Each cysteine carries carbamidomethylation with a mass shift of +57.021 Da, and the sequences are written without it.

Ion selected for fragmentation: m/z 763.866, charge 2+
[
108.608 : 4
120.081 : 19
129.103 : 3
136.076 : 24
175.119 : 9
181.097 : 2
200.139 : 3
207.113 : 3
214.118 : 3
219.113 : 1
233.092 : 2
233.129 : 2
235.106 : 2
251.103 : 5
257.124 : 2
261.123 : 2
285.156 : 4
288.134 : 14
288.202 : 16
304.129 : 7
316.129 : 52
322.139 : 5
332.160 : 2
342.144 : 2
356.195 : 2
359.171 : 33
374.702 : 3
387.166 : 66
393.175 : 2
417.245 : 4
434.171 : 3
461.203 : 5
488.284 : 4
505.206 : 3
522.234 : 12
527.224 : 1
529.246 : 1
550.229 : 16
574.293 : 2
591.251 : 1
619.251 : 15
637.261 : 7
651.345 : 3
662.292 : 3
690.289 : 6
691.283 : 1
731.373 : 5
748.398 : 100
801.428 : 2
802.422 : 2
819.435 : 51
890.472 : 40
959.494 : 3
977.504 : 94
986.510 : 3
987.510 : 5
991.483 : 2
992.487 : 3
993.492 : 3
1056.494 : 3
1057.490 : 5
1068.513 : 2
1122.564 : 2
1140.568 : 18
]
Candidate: [Gln->pyro-Glu]-QGFAYSAAPYAEIR
Estimated confidence: 0.99
Chemical formula: C71H99N17O21
Intensity explained: 90%
Cleavages seen: 11 of 13
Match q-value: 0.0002
From protein: RagB/SusD domain protein (PBR_1733, D8DW12)
Position in protein: 463-476
Protein's organism: Segatella baroniae
Neutral mass: 1525.717 Da
Residues the ladder does not order: Q1-F3
Peak identities:
- imm. F, 120.081
- imm. Y, 136.076
- y1, 175.119
- int. AY-CO, 207.113
- int. FA, 219.113
- int. YS-H2O, 233.092
- int. PY-CO, 233.129
- int. AY, 235.106
- int. YS, 251.103
- int. PY, 261.123
- a3, 288.134
- y2, 288.202
- int. AYS-H2O, 304.129
- b3, 316.129
- int. AYS, 322.139
- int. APY, 332.160
- a4, 359.171
- b4, 387.166
- int. AYSA, 393.175
- y3, 417.245
- int. PYAE, 461.203
- y4, 488.284
- a5, 522.234
- b5, 550.229
- b6-H2O, 619.251
- b6, 637.261
- y5, 651.345
- b7-H2O, 690.289
- y6-NH3, 731.373
- y6, 748.398
- y7-H2O, 801.428
- y7, 819.435
- y8, 890.472
- y9-H2O, 959.494
- y9, 977.504
- y10-H2O, 1122.564
- y10, 1140.568

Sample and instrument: Sampled organism(s): Segatella baroniae B14. Conditions of this sample: strain: B14; material: cells; medium: M2-B. The protease here was trypsin. Precursors were fragmented using HCD; instrument: Q Exactive HF.